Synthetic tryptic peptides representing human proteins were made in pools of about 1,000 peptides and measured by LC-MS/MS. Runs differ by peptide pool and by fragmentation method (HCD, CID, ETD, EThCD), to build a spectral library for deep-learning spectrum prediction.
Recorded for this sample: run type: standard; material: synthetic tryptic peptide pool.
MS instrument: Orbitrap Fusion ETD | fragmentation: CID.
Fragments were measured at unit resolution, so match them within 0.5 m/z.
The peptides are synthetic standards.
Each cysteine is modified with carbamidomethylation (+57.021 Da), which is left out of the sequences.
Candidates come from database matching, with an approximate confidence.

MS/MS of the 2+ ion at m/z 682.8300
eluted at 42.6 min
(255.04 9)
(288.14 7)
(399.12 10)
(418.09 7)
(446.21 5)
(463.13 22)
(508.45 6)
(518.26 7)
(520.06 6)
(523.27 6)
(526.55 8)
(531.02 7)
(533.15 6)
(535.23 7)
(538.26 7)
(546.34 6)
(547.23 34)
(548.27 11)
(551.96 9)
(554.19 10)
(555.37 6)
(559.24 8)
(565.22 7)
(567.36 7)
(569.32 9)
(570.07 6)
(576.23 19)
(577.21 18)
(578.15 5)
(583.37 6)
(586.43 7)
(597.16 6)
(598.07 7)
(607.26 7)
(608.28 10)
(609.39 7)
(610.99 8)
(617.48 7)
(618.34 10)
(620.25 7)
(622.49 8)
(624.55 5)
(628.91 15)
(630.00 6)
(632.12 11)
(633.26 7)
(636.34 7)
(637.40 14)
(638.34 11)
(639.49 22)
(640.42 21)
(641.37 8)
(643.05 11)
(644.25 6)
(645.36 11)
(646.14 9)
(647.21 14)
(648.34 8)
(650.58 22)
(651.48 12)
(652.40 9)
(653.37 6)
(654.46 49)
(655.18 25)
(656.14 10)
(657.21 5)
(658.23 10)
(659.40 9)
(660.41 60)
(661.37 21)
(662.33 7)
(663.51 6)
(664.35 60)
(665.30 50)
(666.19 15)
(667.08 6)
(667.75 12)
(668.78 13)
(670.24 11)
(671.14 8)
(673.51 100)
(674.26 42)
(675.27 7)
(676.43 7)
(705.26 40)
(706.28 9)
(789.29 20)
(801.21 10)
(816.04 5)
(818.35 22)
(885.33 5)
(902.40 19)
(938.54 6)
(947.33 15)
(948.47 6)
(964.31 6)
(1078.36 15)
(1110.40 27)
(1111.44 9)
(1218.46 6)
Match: (+26)-EVYEIELCQR (85%); or something else (15%)
Calculated monoisotopic mass: 1363.6442 Da | Explained intensity: 34% | Backbone bonds with an ion: 6 of 9 | Observed mass: 1363.645 Da
Annotated peaks: 463.13 is y3; 576.23 is y4; 705.26 is y5; 818.35 is y6; 947.33 is y7; 1110.40 is y8; 255.04 is b2; 418.09 is b3; 547.23 is b4; 660.41 is b5; 789.29 is b6; 902.40 is b7; 446.21 is y3-NH3; 559.24 is y4-NH3; 673.51 is parent-H2O^2+; 548.27 is b4 13C; 661.37 is b5 13C; 706.28 is y5 13C; 948.47 is y7 13C; 1111.44 is y8 13C